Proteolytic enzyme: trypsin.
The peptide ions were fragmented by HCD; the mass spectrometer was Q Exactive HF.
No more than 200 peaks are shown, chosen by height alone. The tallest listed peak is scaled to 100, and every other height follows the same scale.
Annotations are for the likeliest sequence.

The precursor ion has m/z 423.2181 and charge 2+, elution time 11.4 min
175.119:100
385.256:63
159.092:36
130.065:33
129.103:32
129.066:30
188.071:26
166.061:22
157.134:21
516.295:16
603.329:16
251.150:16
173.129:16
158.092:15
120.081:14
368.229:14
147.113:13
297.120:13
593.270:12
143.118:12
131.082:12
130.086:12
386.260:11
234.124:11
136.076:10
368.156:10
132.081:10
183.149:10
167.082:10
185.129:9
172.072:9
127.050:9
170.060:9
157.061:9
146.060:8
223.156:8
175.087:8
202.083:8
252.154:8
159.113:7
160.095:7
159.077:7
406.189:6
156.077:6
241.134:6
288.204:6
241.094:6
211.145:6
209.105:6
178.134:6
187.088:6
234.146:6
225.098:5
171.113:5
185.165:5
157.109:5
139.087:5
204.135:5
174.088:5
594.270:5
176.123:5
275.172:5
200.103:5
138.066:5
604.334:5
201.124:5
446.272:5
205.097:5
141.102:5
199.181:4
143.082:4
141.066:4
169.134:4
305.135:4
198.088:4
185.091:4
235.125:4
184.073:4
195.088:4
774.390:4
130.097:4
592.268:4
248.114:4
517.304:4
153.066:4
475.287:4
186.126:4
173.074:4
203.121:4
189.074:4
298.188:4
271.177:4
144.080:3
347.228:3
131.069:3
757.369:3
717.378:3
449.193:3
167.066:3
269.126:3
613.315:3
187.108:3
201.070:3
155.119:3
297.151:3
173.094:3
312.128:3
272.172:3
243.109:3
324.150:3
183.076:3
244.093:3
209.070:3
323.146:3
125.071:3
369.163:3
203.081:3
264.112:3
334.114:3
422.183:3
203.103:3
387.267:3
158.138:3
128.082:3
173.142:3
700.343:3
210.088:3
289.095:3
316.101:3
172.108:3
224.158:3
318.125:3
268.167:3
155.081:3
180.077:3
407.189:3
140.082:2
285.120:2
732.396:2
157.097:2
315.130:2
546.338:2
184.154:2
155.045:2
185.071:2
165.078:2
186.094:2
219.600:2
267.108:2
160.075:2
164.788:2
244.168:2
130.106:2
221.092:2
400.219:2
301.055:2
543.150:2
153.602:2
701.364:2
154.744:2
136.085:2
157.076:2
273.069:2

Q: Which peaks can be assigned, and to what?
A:
- 175.12: y1
- 288.20: y2
- 385.26: y3
- 516.30: y4
- 603.33: y5
- 717.38: y6
- 774.39: y7
- 129.07: b2
- 243.11: b3
- 157.11: y1-H2O
- 158.09: y1-NH3
- 271.18: y2-NH3
- 368.23: y3-NH3
- 700.34: y6-NH3
- 757.37: y7-NH3
- 225.10: b3-H2O
- 312.13: b4-H2O
- 176.12: y1 M+1
- 386.26: y3 M+1
- 387.27: y3 M+2
- 517.30: y4 M+1
- 604.33: y5 M+1

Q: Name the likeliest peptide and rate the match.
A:
* AGNSMPLR 99%

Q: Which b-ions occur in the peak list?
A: b2 and b3.

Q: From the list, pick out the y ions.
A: y1, y2, y3, y4, y5, y6 and y7.

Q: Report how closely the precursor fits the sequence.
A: Theoretical m/z 423.2185; mass error -1.0 ppm.